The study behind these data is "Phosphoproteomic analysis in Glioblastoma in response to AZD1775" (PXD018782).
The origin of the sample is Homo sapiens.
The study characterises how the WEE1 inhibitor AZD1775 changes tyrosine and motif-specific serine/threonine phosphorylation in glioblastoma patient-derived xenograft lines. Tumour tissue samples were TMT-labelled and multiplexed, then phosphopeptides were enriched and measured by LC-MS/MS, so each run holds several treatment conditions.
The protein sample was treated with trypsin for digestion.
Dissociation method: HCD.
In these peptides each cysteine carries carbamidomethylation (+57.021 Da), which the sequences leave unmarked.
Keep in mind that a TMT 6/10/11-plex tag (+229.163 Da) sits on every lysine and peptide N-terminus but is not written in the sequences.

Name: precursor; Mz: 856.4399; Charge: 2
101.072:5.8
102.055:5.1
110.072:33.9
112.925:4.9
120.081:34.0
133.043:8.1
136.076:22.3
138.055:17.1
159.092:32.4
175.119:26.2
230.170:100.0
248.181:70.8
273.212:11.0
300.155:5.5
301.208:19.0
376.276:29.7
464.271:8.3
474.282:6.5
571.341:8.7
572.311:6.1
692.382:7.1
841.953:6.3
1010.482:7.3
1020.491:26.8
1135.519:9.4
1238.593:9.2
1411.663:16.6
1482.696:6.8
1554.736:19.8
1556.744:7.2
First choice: AYLDGTCVEWLR (confidence 0.99)
PTMs: only the fixed ones
Elemental formula: C74[13C]4H119N18[15N]O22S
Calculated monoisotopic mass: 1710.8602 Da
Organism: Homo sapiens
Order taken from the database: G5-C7, V8-E9, W10-L11
Peak annotations: {"102.055": "imm. E", "133.043": "imm. C(cam)", "136.076": "imm. Y", "159.092": "imm. W", "175.119": "y1", "230.170": "intact tag", "273.212": "a1", "301.208": "b1", "464.271": "b2", "474.282": "y3", "692.382": "b4", "1010.482": "b7", "1020.491": "y8", "1135.519": "y9", "1238.593": "b9", "1411.663": "y11"}